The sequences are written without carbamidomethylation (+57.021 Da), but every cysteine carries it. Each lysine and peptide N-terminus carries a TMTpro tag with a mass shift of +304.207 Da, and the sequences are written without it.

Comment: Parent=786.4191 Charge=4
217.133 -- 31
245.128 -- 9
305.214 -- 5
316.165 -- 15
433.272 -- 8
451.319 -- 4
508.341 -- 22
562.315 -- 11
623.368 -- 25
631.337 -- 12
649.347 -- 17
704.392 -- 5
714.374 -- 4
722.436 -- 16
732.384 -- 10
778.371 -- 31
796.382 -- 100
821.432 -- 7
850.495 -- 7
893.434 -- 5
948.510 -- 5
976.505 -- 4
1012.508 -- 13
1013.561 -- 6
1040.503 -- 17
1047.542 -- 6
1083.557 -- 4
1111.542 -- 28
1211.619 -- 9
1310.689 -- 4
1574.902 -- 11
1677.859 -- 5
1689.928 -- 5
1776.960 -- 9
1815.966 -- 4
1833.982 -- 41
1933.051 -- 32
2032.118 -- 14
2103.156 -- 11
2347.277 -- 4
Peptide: QESM(ox)PFAVVGSDKEYQVN(deam)GK 99%
Molecular formula: C120[13C]21H223N27[15N]6O44S
Backbone bonds with an ion: 18 of 19
Measured neutral mass: 3141.647 Da
Stretches of unproven order: K13-E14
Explained peaks: b4 at 796.38; y11 at 1833.98; y12 at 1933.05; b4-H2O at 778.37; PF-CO internal at 217.13; b7 at 1111.54; y3 at 623.37; y2 at 508.34; b6 at 1040.50; b3 at 649.35; y4 at 722.44; PFA internal at 316.17; y13 at 2032.12; a6 at 1012.51; b3-H2O at 631.34; y14 at 2103.16; b2 at 562.32; y8 at 1574.90; b4-CH4SO at 732.38; y10 at 1776.96; PF internal at 245.13; b1 at 433.27; y5 at 850.50; b7-CH4SO at 1047.54; y6 at 1013.56; intact tag at 305.21; y9 at 1689.93; b5 at 893.43; b6-CH4SO at 976.51; y16 at 2347.28; y11-H2O at 1815.97; y1 at 451.32

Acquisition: The sample was prepared from Rattus norvegicus. Conditions of this sample: material: hippocampus; time: aged (70 weeks old at start); tmt mix: ethanol gavage and water gavage rats; fraction: 23. enzyme=trypsin. The spectra were recorded on Q Exactive HF.